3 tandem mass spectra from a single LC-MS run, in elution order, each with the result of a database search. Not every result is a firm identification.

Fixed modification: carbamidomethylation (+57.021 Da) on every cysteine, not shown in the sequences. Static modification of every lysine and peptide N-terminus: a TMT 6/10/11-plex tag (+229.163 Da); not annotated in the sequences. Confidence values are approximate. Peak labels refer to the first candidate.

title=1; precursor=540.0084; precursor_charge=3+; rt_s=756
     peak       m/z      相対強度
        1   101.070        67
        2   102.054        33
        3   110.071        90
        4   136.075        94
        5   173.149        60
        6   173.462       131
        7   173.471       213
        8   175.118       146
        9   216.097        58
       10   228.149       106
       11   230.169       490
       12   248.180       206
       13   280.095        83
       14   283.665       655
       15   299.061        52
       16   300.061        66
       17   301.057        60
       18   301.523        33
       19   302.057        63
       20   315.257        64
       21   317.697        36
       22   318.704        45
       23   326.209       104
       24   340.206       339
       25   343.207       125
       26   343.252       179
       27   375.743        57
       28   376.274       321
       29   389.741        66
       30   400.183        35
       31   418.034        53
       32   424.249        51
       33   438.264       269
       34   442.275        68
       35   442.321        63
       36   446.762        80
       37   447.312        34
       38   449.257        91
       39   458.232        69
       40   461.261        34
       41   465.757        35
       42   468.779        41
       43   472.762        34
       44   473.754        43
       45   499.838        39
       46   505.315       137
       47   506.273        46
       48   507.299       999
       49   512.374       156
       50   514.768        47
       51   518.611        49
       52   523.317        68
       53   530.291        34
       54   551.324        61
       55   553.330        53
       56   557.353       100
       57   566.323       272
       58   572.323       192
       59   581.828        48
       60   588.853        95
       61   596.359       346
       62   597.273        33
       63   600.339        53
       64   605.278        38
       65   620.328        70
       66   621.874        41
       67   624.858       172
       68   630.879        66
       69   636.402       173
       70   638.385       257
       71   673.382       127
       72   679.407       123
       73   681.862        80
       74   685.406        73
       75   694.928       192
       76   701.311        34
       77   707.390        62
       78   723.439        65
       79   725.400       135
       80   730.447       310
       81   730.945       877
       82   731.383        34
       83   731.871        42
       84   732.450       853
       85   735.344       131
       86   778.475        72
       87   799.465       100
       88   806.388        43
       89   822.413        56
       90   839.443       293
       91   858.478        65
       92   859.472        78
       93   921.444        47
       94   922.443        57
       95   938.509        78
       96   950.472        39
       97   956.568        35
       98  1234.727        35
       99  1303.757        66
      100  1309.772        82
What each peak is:
- 101.07: immonium Q
- 102.05: immonium E
- 230.17: tag ion
- 315.26: a1
- 343.25: b1
- 376.27: y1
- 442.32: b2
- 499.84: b5(2+)
- 505.32: y2
- 553.33: y5(2+)
- 557.35: b6(2+)
- 588.85: y6(2+)
- 621.87: b7(2+)
- 638.39: y7(2+)
Proposed peptide: IVAQKDEK
Reliability: favoured
Other candidates: none
Further peaks fit a co-eluting peptide: AHQLVNEGYK (3+), giving b2 438.26, b3 566.32, y3 596.36, b4 679.41, y4 725.40, b5 778.48, y5 839.44, y6 938.51

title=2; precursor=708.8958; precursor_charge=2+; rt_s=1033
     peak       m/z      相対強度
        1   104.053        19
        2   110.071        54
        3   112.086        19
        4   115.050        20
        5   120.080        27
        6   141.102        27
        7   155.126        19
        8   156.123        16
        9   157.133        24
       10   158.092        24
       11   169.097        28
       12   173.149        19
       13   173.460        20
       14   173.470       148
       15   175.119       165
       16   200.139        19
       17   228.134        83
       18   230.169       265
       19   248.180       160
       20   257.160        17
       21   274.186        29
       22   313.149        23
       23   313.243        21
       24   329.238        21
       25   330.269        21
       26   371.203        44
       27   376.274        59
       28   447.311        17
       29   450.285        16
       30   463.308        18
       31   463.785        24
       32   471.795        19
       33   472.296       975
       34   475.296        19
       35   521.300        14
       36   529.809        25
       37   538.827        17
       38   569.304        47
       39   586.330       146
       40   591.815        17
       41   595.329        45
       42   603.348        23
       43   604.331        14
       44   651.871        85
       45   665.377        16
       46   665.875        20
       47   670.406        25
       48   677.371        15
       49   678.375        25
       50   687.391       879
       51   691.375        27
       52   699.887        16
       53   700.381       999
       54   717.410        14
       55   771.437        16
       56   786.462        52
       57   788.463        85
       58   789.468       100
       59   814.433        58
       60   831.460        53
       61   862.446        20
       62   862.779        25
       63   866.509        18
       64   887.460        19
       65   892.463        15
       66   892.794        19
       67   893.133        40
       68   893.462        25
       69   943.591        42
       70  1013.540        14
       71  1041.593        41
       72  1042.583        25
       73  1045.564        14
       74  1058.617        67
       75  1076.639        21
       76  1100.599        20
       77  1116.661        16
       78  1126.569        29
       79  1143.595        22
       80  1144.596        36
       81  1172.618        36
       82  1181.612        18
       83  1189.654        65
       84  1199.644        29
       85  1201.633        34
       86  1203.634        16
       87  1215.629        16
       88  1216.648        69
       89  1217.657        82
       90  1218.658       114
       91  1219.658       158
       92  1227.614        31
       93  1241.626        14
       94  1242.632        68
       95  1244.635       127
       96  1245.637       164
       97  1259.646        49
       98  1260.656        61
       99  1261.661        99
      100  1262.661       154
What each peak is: nothing assigned
Proposed peptide: unassigned

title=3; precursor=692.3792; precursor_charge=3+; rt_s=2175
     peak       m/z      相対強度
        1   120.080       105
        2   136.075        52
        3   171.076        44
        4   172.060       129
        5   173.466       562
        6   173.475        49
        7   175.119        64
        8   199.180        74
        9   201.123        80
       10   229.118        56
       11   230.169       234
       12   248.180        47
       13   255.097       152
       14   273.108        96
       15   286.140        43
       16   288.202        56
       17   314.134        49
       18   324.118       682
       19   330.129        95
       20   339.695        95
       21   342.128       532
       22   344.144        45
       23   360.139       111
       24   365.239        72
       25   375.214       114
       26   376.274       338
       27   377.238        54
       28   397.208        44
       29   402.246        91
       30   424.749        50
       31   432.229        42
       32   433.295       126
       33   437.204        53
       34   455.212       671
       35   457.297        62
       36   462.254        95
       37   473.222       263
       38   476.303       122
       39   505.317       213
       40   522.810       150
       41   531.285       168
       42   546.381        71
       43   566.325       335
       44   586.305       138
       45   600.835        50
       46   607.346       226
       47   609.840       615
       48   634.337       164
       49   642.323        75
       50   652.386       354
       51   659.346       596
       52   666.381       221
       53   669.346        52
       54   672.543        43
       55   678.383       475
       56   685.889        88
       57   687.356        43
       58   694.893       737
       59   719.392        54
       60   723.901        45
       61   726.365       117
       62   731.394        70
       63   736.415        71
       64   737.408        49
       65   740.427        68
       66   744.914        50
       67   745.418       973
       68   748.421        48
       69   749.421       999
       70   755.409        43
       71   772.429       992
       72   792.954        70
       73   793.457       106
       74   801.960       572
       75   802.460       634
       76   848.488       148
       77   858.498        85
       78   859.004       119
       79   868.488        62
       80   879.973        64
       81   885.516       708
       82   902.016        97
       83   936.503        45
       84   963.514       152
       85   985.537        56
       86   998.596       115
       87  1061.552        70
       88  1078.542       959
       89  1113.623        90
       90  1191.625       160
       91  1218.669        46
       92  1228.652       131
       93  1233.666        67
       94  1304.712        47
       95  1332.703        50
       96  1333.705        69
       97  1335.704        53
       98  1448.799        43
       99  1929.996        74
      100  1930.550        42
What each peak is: nothing assigned
Proposed peptide: unidentified

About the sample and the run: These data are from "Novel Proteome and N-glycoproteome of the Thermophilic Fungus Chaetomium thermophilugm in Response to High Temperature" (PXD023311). Derived from Thermochaetoides thermophila. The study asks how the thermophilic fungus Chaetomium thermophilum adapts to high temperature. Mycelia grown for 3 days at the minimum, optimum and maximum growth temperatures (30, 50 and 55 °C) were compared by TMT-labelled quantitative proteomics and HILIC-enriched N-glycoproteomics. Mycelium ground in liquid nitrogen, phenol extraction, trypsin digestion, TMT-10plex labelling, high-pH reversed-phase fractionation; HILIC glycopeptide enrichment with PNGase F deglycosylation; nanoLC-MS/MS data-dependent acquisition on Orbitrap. Protein digestion was performed with trypsin. Tandem mass spectra were obtained on Q Exactive Plus by means of HCD fragmentation.